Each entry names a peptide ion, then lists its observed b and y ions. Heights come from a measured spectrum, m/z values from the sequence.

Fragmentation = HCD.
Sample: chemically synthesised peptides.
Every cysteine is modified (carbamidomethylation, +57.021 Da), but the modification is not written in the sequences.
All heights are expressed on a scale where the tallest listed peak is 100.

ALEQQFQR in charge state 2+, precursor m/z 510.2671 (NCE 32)
<peaks>
175.119	23 <y1>
185.128	42 <b2>
289.656	1 <y4++>
303.178	18 <y2>
314.171	5 <b3>
353.685	2 <y5++>
418.206	1 <y6++>
442.230	2 <b4>
450.246	33 <y3>
474.749	1 <y7++>
570.288	1 <b5>
578.305	40 <y4>
706.363	59 <y5>
835.406	100 <y6>
948.490	2 <y7>
</peaks>

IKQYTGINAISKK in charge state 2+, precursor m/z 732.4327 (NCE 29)
<peaks>
147.113	17 <y1>
242.186	65 <b2>
275.208	10 <y2>
362.240	29 <y3>
370.245	54 <b3>
415.758	1 <y8++>
466.282	2 <y9++>
475.324	9 <y4>
533.308	13 <b4>
546.361	6 <y5>
547.814	2 <y10++>
611.843	52 <y11++>
634.356	9 <b5>
659.380	5 <b12++>
660.404	19 <y6>
675.891	100 <y12++>
691.377	4 <b6>
773.488	6 <y7>
804.461	8 <b7>
830.509	38 <y8>
931.557	57 <y9>
989.541	8 <b9>
1094.620	86 <y10>
1102.625	14 <b10>
1189.658	6 <b11>
1222.679	83 <y11>
1317.753	4 <b12>
</peaks>

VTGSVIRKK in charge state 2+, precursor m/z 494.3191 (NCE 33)
<peaks>
147.113	100 <y1>
201.123	24 <b2>
258.145	13 <b3>
275.208	6 <y2>
365.750	6 <y6++>
394.261	11 <y7++>
444.785	35 <y8++>
544.393	15 <y4>
643.461	10 <y5>
713.430	8 <b7>
787.515	66 <y7>
888.562	33 <y8>
</peaks>

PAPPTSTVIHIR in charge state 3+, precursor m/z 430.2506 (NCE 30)
<peaks>
169.097	36 <b2>
175.119	24 <y1>
213.135	14 <y3++>
269.677	14 <y4++>
288.203	15 <y2>
319.211	3 <y5++>
369.735	3 <y6++>
413.251	7 <y7++>
425.262	47 <y3>
463.775	7 <y8++>
464.250	3 <b5>
512.301	67 <y9++>
538.346	48 <y4>
551.282	3 <b6>
560.827	100 <y10++>
637.414	16 <y5>
652.330	6 <b7>
738.462	9 <y6>
825.494	20 <y7>
926.542	14 <y8>
1023.595	24 <y9>
</peaks>

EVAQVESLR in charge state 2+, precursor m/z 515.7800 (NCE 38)
<peaks>
175.119	49 <y1>
229.118	27 <b2>
288.203	8 <y2>
300.155	2 <b3>
375.235	39 <y3>
428.214	3 <b4>
504.278	71 <y4>
603.346	100 <y5>
731.405	32 <y6>
802.442	95 <y7>
901.510	2 <y8>
</peaks>

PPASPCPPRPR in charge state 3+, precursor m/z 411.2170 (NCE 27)
<peaks>
175.119	5 <y1>
195.113	2 <b2>
266.150	1 <b3>
272.172	1 <y2>
311.693	2 <y5++>
353.182	1 <b4>
391.708	1 <y6++>
440.235	15 <y7++>
450.235	1 <b5>
483.751	24 <y8++>
519.269	34 <y9++>
525.326	1 <y4>
529.266	1 <b10++>
567.795	100 <y10++>
610.265	1 <b6>
622.378	3 <y5>
782.409	1 <y6>
879.462	2 <y7>
960.472	1 <b9>
966.494	1 <y8>
1037.531	1 <y9>
</peaks>

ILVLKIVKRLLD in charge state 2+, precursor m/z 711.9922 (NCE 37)
<peaks>
134.045	14 <y1>
227.175	100 <b2>
326.244	29 <b3>
549.374	23 <y9++>
743.477	44 <y6>
856.561	69 <y7>
984.656	49 <y8>
1097.740	35 <y9>
1196.809	24 <y10>
</peaks>

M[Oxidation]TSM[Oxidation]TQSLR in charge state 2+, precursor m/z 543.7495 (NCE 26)
<peaks>
175.119	19 <y1>
249.090	73 <b2>
288.203	10 <y2>
336.122	7 <b3>
375.235	36 <y3>
376.192	4 <y6++>
419.708	12 <y7++>
470.232	4 <y8++>
483.158	7 <b4>
503.294	19 <y4>
584.205	3 <b5>
604.341	42 <y5>
712.264	3 <b6>
751.377	30 <y6>
799.296	1 <b7>
838.409	100 <y7>
912.380	1 <b8>
939.456	18 <y8>
</peaks>

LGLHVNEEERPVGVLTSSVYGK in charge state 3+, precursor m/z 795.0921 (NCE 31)
<peaks>
147.113	5 <y1>
171.113	2 <b2>
204.134	2 <y2>
421.256	18 <b4>
446.730	8 <b8++>
505.779	23 <y10++>
511.251	24 <b9++>
520.324	21 <b5>
555.314	6 <y11++>
634.367	9 <b6>
637.828	52 <b11++>
681.891	24 <y13++>
687.362	17 <b12++>
746.412	5 <y14++>
763.410	17 <b7>
765.407	2 <b14++>
810.933	3 <y15++>
875.455	6 <y16++>
892.452	25 <b8>
932.476	9 <y17++>
982.010	4 <y18++>
1010.552	84 <y10>
1021.495	100 <b9>
1109.620	11 <y11>
1274.649	34 <b11>
1362.774	10 <y13>
1373.717	18 <b12>
</peaks>

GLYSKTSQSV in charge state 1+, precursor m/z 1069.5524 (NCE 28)
<peaks>
334.176	26 <b3>
421.208	44 <b4>
549.303	54 <b5>
649.352	58 <y6>
650.351	95 <b6>
736.384	49 <y7>
737.383	53 <b7>
865.441	100 <b8>
899.447	18 <y8>
952.473	51 <b9>
</peaks>

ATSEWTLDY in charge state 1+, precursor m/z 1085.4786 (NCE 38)
<peaks>
173.092	100 <b2>
182.081	29 <y1>
297.108	53 <y2>
389.167	35 <b4>
575.246	26 <b5>
676.294	22 <b6>
</peaks>

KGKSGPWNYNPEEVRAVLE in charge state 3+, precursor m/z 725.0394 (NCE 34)
<peaks>
148.060	41 <y1>
186.124	7 <b2>
261.145	28 <y2>
314.219	10 <b3>
371.206	4 <b7++>
401.251	2 <b4>
428.227	13 <b8++>
458.272	5 <b5>
509.759	13 <b9++>
521.282	33 <y9++>
555.325	5 <b6>
566.780	18 <b10++>
578.304	2 <y10++>
587.351	9 <y5>
679.828	1 <b12++>
686.420	25 <y6>
716.857	1 <y12++>
741.404	12 <b7>
744.349	1 <b13++>
815.462	32 <y7>
855.447	19 <b8>
858.423	1 <y14++>
871.934	1 <b15++>
907.453	6 <b16++>
944.505	22 <y8>
956.987	5 <b17++>
1013.529	2 <b18++>
1018.510	8 <b9>
1041.557	100 <y9>
1132.553	12 <b10>
1155.600	13 <y10>
1318.664	3 <y11>
</peaks>

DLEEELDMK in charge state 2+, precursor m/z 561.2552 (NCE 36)
<peaks>
147.113	50 <y1>
229.118	67 <b2>
278.153	100 <y2>
358.161	31 <b3>
393.180	43 <y3>
506.264	33 <y4>
635.307	36 <y5>
764.349	40 <y6>
893.392	65 <y7>
</peaks>

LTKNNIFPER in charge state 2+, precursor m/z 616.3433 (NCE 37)
<peaks>
175.119	41 <y1>
215.139	7 <b2>
304.162	3 <y2>
401.214	52 <y3>
457.277	6 <b4>
509.277	14 <y8++>
548.283	69 <y4>
559.801	4 <y9++>
571.320	4 <b5>
661.367	28 <y5>
775.410	51 <y6>
889.453	100 <y7>
1017.548	27 <y8>
1118.595	6 <y9>
</peaks>